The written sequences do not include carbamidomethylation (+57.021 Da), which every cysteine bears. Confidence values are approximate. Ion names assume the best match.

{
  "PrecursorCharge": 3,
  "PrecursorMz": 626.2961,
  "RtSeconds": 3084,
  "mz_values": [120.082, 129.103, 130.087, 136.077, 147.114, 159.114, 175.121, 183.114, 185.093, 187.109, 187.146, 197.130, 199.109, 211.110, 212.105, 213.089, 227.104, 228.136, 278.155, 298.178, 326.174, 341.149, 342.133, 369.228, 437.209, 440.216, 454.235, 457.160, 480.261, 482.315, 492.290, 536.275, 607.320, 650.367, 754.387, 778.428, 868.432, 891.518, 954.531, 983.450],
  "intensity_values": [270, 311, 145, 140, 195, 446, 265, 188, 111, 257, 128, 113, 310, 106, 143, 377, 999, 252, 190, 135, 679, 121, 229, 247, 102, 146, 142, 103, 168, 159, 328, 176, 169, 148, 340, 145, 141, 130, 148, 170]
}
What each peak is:
  120.082 imm F
  129.103 y1-H2O
  130.087 y1-NH3
  147.114 y1
  211.110 b2-NH3
  228.136 b2
  278.155 y2
  326.174 int(PEV)
  341.149 int(NPE)
  342.133 int(PDE)
  437.209 b4-NH3
  440.216 int(NPEV)
  454.235 b4
  457.160 int(PDEN(deam))
  492.290 y4
  536.275 b5-NH3
  607.320 y5
  754.387 y6
  868.432 y7
  983.450 y8
Interpretation: INPEVPDEN(deam)NFDTLMK
Chance of being right: 0.90
Runners-up: INPEVPDENN(deam)FDTLMK (0.05)
PTMs: deamidation on N9; Chemical formula: C81H125N19O30S; Calculated mass: 1875.8560 Da; Precursor mass error: +5.5 ppm; Explained intensity: 48%; Cleavages seen: 9 of 15; From protein: Tectonic-1 (TCTN1, Q2MV58); Residues: 165-180; Species: Homo sapiens; Observed mass: 1875.866 Da

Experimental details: The sample originates from Homo sapiens. Fragmented by HCD.